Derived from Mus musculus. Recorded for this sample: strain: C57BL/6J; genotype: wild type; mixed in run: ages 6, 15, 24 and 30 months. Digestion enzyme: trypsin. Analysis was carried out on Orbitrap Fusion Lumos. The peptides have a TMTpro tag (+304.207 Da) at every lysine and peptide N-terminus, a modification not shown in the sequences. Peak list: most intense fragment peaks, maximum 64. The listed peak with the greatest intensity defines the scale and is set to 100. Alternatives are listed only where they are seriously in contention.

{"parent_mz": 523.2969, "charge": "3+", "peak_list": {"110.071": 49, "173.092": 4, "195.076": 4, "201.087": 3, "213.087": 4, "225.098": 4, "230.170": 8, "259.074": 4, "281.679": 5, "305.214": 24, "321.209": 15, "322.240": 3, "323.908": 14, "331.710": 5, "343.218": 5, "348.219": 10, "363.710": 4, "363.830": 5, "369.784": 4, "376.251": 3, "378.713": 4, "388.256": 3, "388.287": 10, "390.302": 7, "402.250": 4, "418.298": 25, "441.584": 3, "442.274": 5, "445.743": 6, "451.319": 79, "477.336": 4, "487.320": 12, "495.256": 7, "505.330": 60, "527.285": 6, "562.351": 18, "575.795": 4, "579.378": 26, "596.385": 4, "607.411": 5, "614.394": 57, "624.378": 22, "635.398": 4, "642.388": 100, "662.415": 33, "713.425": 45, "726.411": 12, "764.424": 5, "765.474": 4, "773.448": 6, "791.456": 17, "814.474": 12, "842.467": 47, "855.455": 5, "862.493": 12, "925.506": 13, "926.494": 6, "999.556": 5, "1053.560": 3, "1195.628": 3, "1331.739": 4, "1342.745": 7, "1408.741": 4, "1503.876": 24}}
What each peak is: 642.388 = b(3), 451.319 = y(1), 505.330 = b(2), 614.394 = a(3), 110.071 = Imm-H, 842.467 = b(5), 713.425 = b(4), 662.415 = y(3)-CH4SO, 579.378 = y(2), 418.298 = b(1), 305.214 = tag ion, 624.378 = b(3)-H2O, 562.351 = y(2)-NH3, 791.456 = y(4)-CH4SO, 925.506 = b(6)-CH4SO, 814.474 = a(5), 487.320 = b(2)-H2O, 862.493 = y(5)-CH4SO, 726.411 = y(3), 390.302 = a(1), 495.256 = b(6) 2+, 926.494 = y(5), 999.556 = y(6)-CH4SO, 855.455 = y(4), 281.679 = y(2)-NH3 2+, 331.710 = y(3)-CH4SO 2+, 477.336 = a(2), 225.098 = internal SH, 173.092 = internal AE-CO, 363.710 = y(3) 2+, 575.795 = y(7) 2+, 1053.560 = b(7)-CH4SO, 201.087 = internal AE
Candidate: LSHAEM[Oxidation]QK
Probability: 0.99
Runners-up: none
PTMs: oxidation on M6; Elemental formula: C55[13C]14H116N14[15N]4O20S; Precursor mass error: +0.2 ppm; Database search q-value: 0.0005; Protein's organism: Mus musculus; Neutral mass: 1566.869 Da; Stretches of unproven order: none